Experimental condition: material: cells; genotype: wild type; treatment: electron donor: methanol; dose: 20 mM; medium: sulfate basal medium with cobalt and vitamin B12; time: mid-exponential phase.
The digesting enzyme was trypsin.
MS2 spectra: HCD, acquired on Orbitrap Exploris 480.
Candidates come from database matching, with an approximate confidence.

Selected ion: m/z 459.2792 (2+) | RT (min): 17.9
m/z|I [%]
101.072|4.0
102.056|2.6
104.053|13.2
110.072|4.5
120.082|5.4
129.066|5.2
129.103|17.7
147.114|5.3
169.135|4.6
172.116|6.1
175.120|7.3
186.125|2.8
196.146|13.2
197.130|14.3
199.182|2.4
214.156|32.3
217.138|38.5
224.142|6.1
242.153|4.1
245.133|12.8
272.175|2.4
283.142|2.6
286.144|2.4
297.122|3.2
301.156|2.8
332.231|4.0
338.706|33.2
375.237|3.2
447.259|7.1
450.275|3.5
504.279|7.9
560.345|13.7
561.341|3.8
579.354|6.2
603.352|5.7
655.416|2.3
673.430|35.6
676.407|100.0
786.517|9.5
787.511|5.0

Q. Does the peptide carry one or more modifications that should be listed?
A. Negative.

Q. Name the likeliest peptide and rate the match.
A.
#1 MLLIDGKK [0.99]

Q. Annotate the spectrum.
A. M immonium (104.053) | y(1)-H2O (129.103) | y(1) (147.114) | a(2) (217.138) | b(2) (245.133) | IDG internal (286.144) | DGK internal (301.156) | y(3) (332.231) | y(4) (447.259) | parent-H2O^2 (450.275) | y(5) (560.345) | y(6)-H2O (655.416) | y(6) (673.430) | y(7) (786.517)

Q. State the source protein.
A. Bifunctional protein FolD (folD, A0A4P6HHD9, Solidesulfovibrio carbinolicus), residues 1 to 8.